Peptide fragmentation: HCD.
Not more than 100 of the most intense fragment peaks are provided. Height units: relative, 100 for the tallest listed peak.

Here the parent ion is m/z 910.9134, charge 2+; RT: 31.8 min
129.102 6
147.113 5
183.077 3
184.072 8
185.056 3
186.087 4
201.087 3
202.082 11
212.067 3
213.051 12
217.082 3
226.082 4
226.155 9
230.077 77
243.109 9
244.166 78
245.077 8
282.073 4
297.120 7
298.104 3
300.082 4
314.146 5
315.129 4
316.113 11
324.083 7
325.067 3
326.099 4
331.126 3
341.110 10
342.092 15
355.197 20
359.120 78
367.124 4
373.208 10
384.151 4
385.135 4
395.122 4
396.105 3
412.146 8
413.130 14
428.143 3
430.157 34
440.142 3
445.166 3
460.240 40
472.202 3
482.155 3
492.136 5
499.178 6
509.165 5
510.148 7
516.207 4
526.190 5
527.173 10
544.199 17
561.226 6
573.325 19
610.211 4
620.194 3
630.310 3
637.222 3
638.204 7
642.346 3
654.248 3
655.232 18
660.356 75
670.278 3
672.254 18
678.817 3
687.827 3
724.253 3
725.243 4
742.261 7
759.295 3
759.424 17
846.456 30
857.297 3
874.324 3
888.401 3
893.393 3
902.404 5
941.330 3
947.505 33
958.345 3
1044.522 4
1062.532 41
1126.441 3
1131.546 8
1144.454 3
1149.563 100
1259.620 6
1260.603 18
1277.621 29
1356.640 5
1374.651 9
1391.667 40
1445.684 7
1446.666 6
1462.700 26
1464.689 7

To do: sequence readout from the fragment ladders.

Precursor record: m/z 910.9134 | charge 2+ | neutral mass 1819.812 Da.

y-ion series, C-terminus onward, starting at 19.018 (water plus a proton):
y1 147.113: +128.095 = K
y2 244.166: +97.053 = P
y3 373.208: +129.042 = E
y4 460.240: +87.032 = S
y5 573.325: +113.085 = L/I
y6 660.356: +87.031 = S
y7 759.424: +99.068 = V
y8 846.456: +87.032 = S
y9 947.505: +101.049 = T
y10 1062.532: +115.027 = D
y11 1149.563: +87.031 = S
y12 1277.621: +128.058 = Q
y13 1391.667: +114.046 = N
y14 1462.700: +71.033 = A
Gap from the last y ion to MH+: 358.12 = residues not identified by this step

b series, read from the N-terminus, starting from a proton (1.007):
b2 230.077: +229.070 = possibly D + N (order not shown)
b3 359.120: +129.043 = E
b4 430.157: +71.037 = A
b5 544.199: +114.042 = N
b6 672.254: +128.055 = Q
b7 759.295: +87.041 = S
b8 874.324: +115.029 = D

Together the steps give <229.070>EANQSDTSVSLSEPK, with each open stretch written as its mass. Mass does not tell L from I, so L stands for either.

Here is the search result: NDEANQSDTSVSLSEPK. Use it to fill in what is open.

229.070 Da is ND, whose residues add up to 229.070.
Whole peptide: calculated 1819.807 Da, measured 1819.812.

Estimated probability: 0.99
Ions assigned:
| m/z | ion |
|---|---|
| 147.113 | y1 +K |
| 244.166 | y2 +P |
| 373.208 | y3 +E |
| 460.240 | y4 +S |
| 573.325 | y5 +L |
| 660.356 | y6 +S |
| 759.424 | y7 +V |
| 846.456 | y8 +S |
| 947.505 | y9 +T |
| 1062.532 | y10 +D |
| 1149.563 | y11 +S |
| 1277.621 | y12 +Q |
| 1391.667 | y13 +N |
| 1462.700 | y14 +A |
| 230.077 | b2 +ND |
| 359.120 | b3 +E |
| 430.157 | b4 +A |
| 544.199 | b5 +N |
| 672.254 | b6 +Q |
| 759.295 | b7 +S |
| 874.324 | b8 +D |
| 129.102 | y1-H2O |
| 226.155 | y2-H2O |
| 355.197 | y3-H2O |
| 642.346 | y6-H2O |
| 1044.522 | y10-H2O |
| 1131.546 | y11-H2O |
| 1259.620 | y12-H2O |
| 1260.603 | y12-NH3 |
| 630.310 | y12-H2O²⁺ |
| 687.827 | y13-NH3²⁺ |
| 1445.684 | y14-NH3 |
| 212.067 | b2-H2O |
| 213.051 | b2-NH3 |
| 341.110 | b3-H2O |
| 342.092 | b3-NH3 |
| 412.146 | b4-H2O |
| 413.130 | b4-NH3 |
| 526.190 | b5-H2O |
| 527.173 | b5-NH3 |
| 654.248 | b6-H2O |
| 655.232 | b6-NH3 |
| 742.261 | b7-NH3 |
| 857.297 | b8-NH3 |
| 958.345 | b9-NH3 |
| 202.082 | a2 |
| 331.126 | a3 |
| 516.207 | a5 |
| 902.404 | precursor-NH3²⁺ |
| 183.077 | internal EA-H2O |
| 186.087 | internal AN |
| 201.087 | internal EA |
| 217.082 | internal DT |
| 243.109 | internal NQ |
| 245.077 | internal DE |
| 297.120 | internal EAN-H2O |
| 298.104 | internal DEA-H2O |
| 314.146 | internal ANQ |
| 315.129 | internal EAN |
| 316.113 | internal DEA |
| 445.166 | internal NQSD |